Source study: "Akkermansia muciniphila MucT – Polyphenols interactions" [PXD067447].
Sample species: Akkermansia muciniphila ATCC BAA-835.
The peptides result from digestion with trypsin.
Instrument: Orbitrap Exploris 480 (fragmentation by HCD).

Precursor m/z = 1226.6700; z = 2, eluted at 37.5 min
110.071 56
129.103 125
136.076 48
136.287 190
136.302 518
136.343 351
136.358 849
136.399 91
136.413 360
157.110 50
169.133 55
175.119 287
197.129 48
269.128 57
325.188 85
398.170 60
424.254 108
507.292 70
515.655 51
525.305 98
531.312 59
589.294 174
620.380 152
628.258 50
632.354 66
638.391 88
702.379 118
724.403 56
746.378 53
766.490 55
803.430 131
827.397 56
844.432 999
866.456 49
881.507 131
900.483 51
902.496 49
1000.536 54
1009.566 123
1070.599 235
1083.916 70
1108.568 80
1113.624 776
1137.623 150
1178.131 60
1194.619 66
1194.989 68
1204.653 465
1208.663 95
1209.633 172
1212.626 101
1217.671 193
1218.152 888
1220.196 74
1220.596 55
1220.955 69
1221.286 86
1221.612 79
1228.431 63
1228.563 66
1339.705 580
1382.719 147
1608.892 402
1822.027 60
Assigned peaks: y1-18 at 157.110, internal PV-28 at 169.133, y1 at 175.119, internal PV at 197.129, b4 at 531.312, b5 at 632.354, y6-17 at 724.403, b7-17 at 827.397, b7 at 844.432, y9 at 1000.536, b9 at 1070.599, y10 at 1113.624, precursor-18^2 at 1217.671, precursor-17^2 at 1218.152, b12 at 1339.705, y13 at 1382.719, y15 at 1608.892
Rank 1: RVQFTPDLLPGDITGTPVLQER 90%
Protein: ATPase associated with various cellular activities AAA_3 (Amuc_1170, B2URB0); Neutral mass: 2451.325 Da; Residues whose order the peaks leave open: R1-F4, P6-D7, P10-D12, T14-E21